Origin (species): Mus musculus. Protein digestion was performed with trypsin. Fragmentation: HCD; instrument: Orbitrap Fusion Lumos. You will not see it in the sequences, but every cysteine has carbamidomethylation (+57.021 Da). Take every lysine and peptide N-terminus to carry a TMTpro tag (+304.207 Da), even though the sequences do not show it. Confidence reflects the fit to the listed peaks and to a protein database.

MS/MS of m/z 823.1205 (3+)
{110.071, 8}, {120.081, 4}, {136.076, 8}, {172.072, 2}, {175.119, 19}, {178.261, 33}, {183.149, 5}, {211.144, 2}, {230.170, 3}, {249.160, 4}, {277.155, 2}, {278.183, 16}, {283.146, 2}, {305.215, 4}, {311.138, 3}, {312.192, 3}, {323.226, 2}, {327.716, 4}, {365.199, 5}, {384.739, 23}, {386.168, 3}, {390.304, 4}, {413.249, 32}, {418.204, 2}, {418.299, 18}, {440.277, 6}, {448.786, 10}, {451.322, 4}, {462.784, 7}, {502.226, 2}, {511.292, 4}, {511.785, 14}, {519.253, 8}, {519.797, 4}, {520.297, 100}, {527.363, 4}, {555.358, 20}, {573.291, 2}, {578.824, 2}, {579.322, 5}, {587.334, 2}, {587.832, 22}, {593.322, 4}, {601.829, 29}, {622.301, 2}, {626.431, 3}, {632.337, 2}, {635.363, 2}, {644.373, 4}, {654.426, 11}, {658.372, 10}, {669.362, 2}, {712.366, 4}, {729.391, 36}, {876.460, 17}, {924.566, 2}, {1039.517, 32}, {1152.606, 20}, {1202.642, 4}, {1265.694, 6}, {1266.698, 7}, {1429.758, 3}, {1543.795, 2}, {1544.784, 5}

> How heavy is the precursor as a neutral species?
The calculation (m/z − 1.00728) × 3 returns 2466.340 Da.

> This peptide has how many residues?
Residue count: 18.

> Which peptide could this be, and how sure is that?
IHVNGVDYLIYFPITQDR [99%]

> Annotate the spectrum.
110.071 H immonium
120.081 F immonium
136.076 Y immonium
172.072 int(NG)
175.119 y1
183.149 int(PI-CO)
211.144 int(PI)
249.160 int(YL-CO)
277.155 int(YL)
278.183 b2²⁺
283.146 int(YF-CO)
305.215 tag ion
311.138 int(YF)
312.192 int(PIT)
327.716 b3²⁺
365.199 y6²⁺
384.739 b4²⁺
386.168 int(NGVD)
390.304 a1
413.249 b5²⁺
418.204 y3
418.299 b1
462.784 b6²⁺
502.226 y4-NH3
511.292 b7-H2O²⁺
511.785 b7-NH3²⁺
519.253 y4
520.297 b7²⁺
527.363 a2
555.358 b2
593.322 b8-NH3²⁺
601.829 b8²⁺
626.431 a3
632.337 y5
654.426 b3
658.372 b9²⁺
712.366 y6-NH3
729.391 y6
876.460 y7
924.566 b6
1039.517 y8
1152.606 y9
1202.642 b8
1265.694 y10
1266.698 y10 13C
1543.795 y12

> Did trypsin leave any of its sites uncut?
No missed sites.

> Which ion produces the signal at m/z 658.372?
At m/z 658.372 the ion is b9²⁺, which denotes the first 9 residues (IHVNGVDYL), charge 2+.

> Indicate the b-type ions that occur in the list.
b1, b2, b3, b4, b5, b6, b7, b8 and b9.

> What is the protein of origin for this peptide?
Small ribosomal subunit protein uS9m (Mrps9, Q9D7N3), residues 287 to 304.